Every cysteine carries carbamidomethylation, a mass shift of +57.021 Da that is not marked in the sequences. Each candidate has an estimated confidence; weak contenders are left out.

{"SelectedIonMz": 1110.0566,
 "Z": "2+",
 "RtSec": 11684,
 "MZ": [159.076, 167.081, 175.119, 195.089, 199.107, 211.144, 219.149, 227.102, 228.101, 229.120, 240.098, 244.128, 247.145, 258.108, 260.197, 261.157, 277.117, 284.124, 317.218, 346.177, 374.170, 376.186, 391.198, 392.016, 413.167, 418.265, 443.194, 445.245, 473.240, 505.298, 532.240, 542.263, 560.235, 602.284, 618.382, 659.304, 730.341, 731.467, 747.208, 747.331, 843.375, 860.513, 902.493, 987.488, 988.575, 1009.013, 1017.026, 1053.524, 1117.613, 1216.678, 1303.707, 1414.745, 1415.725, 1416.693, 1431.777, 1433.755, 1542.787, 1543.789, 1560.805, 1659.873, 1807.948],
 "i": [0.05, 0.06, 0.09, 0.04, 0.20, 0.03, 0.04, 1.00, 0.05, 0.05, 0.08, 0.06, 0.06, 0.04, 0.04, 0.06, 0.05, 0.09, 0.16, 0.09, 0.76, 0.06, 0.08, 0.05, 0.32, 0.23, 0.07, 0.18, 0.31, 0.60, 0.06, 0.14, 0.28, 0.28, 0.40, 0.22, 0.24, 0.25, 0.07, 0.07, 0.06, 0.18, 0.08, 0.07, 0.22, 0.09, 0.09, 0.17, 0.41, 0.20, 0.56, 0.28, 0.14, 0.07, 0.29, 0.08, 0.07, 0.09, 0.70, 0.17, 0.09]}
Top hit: DAPEFVEQSVEQEILSTGIK
Posterior probability: 99%
Lower-ranked matches: none
PTMs: none
Elemental formula: C97H155N23O36
Theoretical neutral mass: 2218.1005 Da
Precursor error: -0.8 ppm
Bonds covered: 17 of 19
Observed mass: 2218.099 Da
Fragment assignments: {"159.076": "a2", "199.107": "int. PE-CO", "219.149": "int. FV-CO", "227.102": "int. PE", "229.120": "int. VE", "240.098": "int. EQ-H2O", "247.145": "int. FV", "258.108": "int. EQ", "260.197": "y2", "277.117": "int. EF", "284.124": "b3", "317.218": "y3", "374.170": "int. PEF", "376.186": "int. EFV", "413.167": "b4", "418.265": "y4", "473.240": "int. PEFV", "505.298": "y5", "532.240": "a5", "560.235": "b5", "602.284": "int. PEFVE", "618.382": "y6", "659.304": "b6", "730.341": "int. PEFVEQ", "731.467": "y7", "860.513": "y8", "988.575": "y9", "1017.026": "y18^2+", "1117.613": "y10", "1216.678": "y11", "1303.707": "y12", "1414.745": "y13-NH3", "1431.777": "y13", "1542.787": "y14-H2O", "1543.789": "y14-NH3", "1560.805": "y14", "1659.873": "y15"}

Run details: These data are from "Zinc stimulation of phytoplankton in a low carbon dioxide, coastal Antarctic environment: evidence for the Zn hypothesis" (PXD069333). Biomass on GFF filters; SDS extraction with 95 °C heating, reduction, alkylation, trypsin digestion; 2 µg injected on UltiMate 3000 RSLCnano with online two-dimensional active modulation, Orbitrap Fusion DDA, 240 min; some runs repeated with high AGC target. For digestion, trypsin was used. For these measurements the instrument was Orbitrap Fusion.